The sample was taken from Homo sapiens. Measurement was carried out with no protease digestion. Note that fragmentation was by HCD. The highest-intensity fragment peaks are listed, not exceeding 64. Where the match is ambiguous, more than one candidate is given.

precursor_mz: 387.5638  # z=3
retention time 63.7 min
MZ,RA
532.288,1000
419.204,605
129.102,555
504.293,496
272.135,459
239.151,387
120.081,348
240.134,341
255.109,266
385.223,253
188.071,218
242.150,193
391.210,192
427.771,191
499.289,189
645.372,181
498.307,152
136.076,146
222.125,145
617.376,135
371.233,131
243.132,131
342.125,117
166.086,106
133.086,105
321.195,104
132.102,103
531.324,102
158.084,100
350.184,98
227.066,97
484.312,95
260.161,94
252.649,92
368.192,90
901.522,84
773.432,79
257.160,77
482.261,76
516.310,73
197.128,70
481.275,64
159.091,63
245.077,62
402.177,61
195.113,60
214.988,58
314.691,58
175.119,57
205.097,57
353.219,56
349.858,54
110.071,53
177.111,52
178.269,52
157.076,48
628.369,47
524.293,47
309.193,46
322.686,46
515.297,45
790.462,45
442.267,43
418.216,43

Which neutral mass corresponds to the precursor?
Using (m/z − 1.00728) × 3, the mass is 1159.670 Da.

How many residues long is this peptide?
9 residues in total.

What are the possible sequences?
DRFLLQKQL
P(correct): 0.99

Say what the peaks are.
120.081 (immonium F); 132.102 (y1); 242.150 (y2-H2O); 243.132 (y2-NH3); 255.109 (b2-NH3); 257.160 (int(QK)); 260.161 (y2); 272.135 (b2); 371.233 (y3-NH3); 385.223 (int(QKQ)); 391.210 (a3); 402.177 (b3-NH3); 419.204 (b3); 442.267 (b7-H2O^2); 498.307 (y4-H2O); 499.289 (y4-NH3); 504.293 (a4); 515.297 (b8^2); 516.310 (y4); 532.288 (b4); 617.376 (a5); 645.372 (b5); 773.432 (b6); 901.522 (b7)

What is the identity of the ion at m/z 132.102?
The peak at m/z 132.102 belongs to y1, i.e. the last residue (L), charge 1+.

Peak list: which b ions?
b2, b3, b4, b5, b6, b7 and b8.